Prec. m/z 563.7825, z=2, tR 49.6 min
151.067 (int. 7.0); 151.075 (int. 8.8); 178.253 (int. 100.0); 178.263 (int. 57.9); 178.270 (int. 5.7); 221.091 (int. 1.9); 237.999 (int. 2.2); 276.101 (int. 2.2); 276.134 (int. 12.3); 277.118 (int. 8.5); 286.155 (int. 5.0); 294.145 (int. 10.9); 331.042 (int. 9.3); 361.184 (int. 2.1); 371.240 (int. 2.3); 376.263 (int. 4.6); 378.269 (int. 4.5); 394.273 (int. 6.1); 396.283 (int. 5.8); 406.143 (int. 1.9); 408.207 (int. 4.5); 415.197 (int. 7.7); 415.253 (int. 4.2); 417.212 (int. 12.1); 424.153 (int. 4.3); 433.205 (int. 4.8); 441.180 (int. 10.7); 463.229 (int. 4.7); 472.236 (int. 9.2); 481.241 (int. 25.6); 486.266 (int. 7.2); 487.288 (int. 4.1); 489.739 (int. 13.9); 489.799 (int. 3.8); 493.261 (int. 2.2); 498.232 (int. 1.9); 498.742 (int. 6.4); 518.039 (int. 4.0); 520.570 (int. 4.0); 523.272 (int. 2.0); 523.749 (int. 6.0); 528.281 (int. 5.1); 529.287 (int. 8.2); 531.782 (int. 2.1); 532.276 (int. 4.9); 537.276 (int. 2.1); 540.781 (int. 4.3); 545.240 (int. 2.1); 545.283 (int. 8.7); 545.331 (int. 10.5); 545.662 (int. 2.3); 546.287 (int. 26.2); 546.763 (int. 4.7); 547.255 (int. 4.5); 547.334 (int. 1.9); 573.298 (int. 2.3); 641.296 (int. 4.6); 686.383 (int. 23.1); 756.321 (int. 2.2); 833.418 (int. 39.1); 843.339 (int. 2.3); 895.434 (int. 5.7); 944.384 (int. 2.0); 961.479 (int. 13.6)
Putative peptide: RTLDSLM(ox)QF
Certainty: near certain, 99%
PTMs: oxidation on M7; Molecular formula: C48H79N13O16S; Calculated monoisotopic mass: 1125.5488 Da; Explained intensity: 33%; Backbone bonds with an ion: 6 of 8; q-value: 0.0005; Protein match: Signal transducer and activator of transcription 3 (STAT3, P40763); Position in protein: 729-737; Precursor neutral mass: 1125.550 Da; Stretches of unproven order: R1-L3
Fragment ions: y2 = 294.145; y3 = 441.180; y5 = 641.296; y6 = 756.321; b3 = 371.240; b4 = 486.266; b5 = 573.298; b6 = 686.383; b7 = 833.418; b7++ = 417.212; b8 = 961.479; b8++ = 481.241; y2-H2O = 276.134; y2-NH3 = 277.118; y3-NH3 = 424.153; b7-H2O++ = 408.207; b8-H2O++ = 472.236; precursor-CH4SO++ = 531.782

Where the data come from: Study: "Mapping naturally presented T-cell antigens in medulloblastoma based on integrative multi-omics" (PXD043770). This sample is of Homo sapiens origin. Recorded for this sample: material: brain tumor tissue; clinical group: medulloblastoma; extract: HLA class I immunoprecipitation (W6/32). Take into account that no protease digestion was applied to these peptides. Instrument: Orbitrap Fusion Lumos; fragmentation: CID.